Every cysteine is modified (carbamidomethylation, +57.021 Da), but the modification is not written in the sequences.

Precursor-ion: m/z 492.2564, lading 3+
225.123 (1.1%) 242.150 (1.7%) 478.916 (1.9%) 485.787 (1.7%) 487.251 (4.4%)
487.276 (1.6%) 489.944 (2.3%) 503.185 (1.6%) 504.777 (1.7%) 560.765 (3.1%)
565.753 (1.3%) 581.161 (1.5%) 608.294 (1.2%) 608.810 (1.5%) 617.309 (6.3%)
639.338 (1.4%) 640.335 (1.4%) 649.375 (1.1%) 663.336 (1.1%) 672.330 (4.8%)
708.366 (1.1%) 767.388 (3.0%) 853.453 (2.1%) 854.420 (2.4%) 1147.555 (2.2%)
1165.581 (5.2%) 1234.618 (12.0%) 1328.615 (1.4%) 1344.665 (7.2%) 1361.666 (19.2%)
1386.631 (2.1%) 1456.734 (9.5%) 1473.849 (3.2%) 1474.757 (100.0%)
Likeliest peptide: LQLHESQK[hydroxyisobutyryl]DYK [0.85]
Calculated monoisotopic mass: 1473.7464 Da
Intensity explained: 72%
Bond coverage: 7 of 10
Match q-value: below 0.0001
Protein match: Src substrate cortactin (Cttn, Q60598)
Residues: 256-266
Precursor neutral mass: 1473.747 Da
Residues whose order the peaks leave open: H4-E5, K8-D9, Y10-K11
Assigned peaks: 225.123 [b2-NH3] | 242.150 [b2] | 560.765 [y8^2+] | 608.294 [y9-H2O^2+] | 617.309 [y9^2+] | 639.338 [y4] | 672.330 [y10-H2O^2+] | 708.366 [b6] | 767.388 [y5] | 854.420 [y6] | 1147.555 [b9-H2O] | 1165.581 [b9] | 1361.666 [y10] | 1474.757 [prec]

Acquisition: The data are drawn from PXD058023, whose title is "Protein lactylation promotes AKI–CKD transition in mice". The material is from Mus musculus. Sample conditions: material: kidney. The peptides come from proteins digested with trypsin. Measured on timsTOF Pro. The peak lists were processed by MaxQuant, which moves fragments of known charge to their 1+ m/z.